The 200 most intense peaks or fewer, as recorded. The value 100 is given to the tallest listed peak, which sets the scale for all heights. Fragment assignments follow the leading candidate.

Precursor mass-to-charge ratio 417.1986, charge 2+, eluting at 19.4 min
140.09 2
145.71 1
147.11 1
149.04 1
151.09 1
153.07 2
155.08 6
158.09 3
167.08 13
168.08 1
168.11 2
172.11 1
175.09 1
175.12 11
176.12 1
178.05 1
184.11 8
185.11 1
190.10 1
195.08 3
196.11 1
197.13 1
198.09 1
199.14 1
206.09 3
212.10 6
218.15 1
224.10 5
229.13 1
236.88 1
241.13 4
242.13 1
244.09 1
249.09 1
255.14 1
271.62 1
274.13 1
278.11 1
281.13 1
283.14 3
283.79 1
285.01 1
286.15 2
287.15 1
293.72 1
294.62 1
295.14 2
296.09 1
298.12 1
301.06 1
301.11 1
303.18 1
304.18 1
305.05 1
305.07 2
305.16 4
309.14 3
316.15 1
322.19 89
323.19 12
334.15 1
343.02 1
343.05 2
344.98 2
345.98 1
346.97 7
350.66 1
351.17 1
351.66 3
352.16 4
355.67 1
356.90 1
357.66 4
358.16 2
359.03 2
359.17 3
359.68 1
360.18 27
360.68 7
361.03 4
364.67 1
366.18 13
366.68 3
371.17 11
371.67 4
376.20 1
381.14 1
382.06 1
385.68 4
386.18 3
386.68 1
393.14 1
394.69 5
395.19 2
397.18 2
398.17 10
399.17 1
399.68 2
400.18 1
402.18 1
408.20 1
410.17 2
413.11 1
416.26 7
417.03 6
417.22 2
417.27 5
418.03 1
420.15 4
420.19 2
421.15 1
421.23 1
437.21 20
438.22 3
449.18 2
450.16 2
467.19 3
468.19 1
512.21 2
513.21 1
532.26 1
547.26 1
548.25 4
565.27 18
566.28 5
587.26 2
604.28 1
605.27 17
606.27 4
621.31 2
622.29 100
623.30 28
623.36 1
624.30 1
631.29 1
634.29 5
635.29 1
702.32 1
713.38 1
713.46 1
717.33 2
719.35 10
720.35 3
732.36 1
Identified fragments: int(PG) (155.08), y1-NH3+ (158.09), y1+ (175.12), y1+ M+1 (176.12), a2+ (184.11), a2+ M+1 (185.11), b2+ (212.10), a3+ (241.13), a3+ M+1 (242.13), int(QD) (244.09), y4-H2O++ (274.13), y4++ (283.14), int(GQD) (301.11), y2-H2O+ (304.18), y2-NH3+ (305.16), y2+ (322.19), y2+ M+1 (323.19), y6-H2O++ (351.17), y6-NH3++ (351.66), y6++ (360.18), y6++ M+1 (360.68), b4+ (397.18), int(PGQD) (398.17), int(PGQD) M+1 (399.17), y3-NH3+ (420.19), y3+ (437.21), y3+ M+1 (438.22), b5+ (512.21), b5+ M+1 (513.21), y4-H2O+ (547.26), y4-NH3+ (548.25), y4+ (565.27), y4+ M+1 (566.28), y5-H2O+ (604.28), y5-NH3+ (605.27), y5-NH3+ M+1 (606.27), y5+ (622.29), y5+ M+1 (623.30), y5+ M+2 (624.30), y6-NH3+ (702.32), y6+ (719.35), y6+ M+1 (720.35)
ID: [+57.0215]-GPGQDFR
Probability: 85%
Lower-ranked matches: none of these (prob. 15%)
Mass error: -0.1 ppm
Organism: Mus musculus
Order not shown by the fragments: none

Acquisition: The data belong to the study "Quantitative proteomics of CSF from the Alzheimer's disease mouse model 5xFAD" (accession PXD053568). The biological source of the sample is Mus musculus. Sample details: material: cerebrospinal fluid. Digested with trypsin. Acquired on Q Exactive HF with HCD.